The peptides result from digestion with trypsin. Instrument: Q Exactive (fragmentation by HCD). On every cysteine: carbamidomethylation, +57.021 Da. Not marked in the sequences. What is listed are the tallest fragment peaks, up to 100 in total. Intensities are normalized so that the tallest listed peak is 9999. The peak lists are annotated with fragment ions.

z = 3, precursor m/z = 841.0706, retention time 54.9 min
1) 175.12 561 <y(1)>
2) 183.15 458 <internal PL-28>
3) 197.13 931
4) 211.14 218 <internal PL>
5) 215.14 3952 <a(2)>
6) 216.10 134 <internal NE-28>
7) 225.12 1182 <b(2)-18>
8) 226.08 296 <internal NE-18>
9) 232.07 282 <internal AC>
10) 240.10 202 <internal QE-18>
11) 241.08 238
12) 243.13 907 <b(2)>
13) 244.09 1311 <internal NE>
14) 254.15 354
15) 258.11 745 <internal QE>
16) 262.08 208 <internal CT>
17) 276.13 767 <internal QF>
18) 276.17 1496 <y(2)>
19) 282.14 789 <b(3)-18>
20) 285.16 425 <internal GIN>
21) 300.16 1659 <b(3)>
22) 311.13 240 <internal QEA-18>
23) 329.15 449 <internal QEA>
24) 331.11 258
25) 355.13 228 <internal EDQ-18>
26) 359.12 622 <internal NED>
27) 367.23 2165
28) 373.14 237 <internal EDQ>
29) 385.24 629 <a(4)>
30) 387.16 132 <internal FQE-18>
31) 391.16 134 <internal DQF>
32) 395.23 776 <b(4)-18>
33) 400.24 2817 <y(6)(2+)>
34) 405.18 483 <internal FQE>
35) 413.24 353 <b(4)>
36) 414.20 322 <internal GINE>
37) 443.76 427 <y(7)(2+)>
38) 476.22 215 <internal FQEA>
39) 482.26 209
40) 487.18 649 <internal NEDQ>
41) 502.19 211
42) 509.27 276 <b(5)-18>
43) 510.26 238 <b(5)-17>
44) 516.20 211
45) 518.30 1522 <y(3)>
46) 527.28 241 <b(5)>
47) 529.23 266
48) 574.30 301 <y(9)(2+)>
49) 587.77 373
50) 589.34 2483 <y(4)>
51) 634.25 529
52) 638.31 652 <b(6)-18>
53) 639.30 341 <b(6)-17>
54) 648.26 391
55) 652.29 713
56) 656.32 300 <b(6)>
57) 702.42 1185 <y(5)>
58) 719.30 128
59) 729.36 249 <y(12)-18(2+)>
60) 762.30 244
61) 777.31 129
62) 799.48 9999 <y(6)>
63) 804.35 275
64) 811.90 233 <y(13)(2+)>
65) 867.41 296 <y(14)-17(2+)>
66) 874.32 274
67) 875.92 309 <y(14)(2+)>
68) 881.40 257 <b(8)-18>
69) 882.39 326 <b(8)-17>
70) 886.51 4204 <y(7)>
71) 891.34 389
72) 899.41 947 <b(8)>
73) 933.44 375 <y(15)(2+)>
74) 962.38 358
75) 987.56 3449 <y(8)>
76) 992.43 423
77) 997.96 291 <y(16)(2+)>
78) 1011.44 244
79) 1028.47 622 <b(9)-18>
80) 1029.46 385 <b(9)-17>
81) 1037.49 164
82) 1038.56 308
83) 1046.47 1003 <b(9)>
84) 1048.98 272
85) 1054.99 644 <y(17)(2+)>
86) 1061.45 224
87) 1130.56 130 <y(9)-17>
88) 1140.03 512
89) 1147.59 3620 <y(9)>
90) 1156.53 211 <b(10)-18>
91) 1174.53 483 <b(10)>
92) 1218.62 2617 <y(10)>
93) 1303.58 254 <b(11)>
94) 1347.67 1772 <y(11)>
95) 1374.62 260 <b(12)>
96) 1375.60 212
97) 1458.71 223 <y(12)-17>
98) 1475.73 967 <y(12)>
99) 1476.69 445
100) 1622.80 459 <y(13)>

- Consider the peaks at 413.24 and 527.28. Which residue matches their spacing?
  The residue mass of asparagine (N) is 114.04, which matches the gap of 114.04.

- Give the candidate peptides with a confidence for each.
  1) EIGINEDQFQEACTSPLAK[GG]TR (confident, 99%)

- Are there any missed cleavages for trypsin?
  Zero missed sites.